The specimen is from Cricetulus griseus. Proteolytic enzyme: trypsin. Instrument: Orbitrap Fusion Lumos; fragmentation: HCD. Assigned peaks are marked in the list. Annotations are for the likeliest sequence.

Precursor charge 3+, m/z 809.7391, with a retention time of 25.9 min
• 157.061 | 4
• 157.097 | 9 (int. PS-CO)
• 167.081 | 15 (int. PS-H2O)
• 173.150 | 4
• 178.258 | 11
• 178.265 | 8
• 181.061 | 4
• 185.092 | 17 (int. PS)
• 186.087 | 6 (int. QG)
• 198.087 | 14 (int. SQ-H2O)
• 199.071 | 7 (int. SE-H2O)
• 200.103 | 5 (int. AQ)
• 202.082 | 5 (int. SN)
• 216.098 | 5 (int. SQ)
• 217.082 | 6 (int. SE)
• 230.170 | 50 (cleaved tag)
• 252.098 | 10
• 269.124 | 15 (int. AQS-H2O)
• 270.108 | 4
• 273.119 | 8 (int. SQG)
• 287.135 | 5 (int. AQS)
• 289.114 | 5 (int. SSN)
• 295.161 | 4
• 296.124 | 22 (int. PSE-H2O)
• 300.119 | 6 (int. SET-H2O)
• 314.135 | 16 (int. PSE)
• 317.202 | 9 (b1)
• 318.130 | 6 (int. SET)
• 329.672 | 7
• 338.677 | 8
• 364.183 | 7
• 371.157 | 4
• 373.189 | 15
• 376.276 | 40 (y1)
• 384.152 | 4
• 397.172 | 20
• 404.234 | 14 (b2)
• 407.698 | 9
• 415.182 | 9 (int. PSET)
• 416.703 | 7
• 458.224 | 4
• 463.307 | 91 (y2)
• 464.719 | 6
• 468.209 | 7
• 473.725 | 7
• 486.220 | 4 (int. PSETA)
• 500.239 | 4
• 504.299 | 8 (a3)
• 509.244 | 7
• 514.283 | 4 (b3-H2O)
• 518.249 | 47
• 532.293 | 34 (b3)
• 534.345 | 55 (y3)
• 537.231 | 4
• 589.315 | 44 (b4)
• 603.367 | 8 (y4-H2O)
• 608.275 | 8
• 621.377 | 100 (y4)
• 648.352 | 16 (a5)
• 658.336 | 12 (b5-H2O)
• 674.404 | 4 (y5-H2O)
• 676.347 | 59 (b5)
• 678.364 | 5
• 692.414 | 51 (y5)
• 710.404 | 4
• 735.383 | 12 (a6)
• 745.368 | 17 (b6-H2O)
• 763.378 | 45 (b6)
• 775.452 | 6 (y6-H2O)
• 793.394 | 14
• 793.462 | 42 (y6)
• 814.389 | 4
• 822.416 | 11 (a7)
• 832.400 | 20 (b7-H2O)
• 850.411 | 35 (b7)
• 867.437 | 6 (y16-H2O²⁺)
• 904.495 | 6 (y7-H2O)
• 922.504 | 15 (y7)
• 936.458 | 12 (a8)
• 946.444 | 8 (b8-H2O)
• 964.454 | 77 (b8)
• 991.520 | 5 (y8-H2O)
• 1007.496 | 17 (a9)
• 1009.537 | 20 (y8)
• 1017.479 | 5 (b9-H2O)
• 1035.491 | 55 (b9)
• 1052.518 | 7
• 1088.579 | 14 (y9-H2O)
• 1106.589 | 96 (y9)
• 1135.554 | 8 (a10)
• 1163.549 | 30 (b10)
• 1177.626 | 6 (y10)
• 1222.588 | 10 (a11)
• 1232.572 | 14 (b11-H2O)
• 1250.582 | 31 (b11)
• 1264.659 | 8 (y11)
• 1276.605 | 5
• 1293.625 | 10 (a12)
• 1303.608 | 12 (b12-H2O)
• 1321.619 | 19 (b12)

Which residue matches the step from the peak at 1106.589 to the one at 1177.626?
The residue matching the gap of 71.037 is alanine (A), residue mass 71.037.

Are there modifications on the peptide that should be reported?
Yes. What should be reported: a TMT 6/10/11-plex tag on the N-terminus and a TMT 6/10/11-plex tag on K21.

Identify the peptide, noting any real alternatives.
[+229.1629]-SSQGSSSNAQSAPSETASASK[+229.1629]
Confidence: very high

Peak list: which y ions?
y1, y2, y3, y4, y5, y6, y7, y8, y9, y10 and y11.

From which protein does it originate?
Protein kinase C-binding protein 1 isoform X1 (Zmynd8, A0A9J7GD89), residues 1137 to 1157; it is shared, with other genes numbering 1.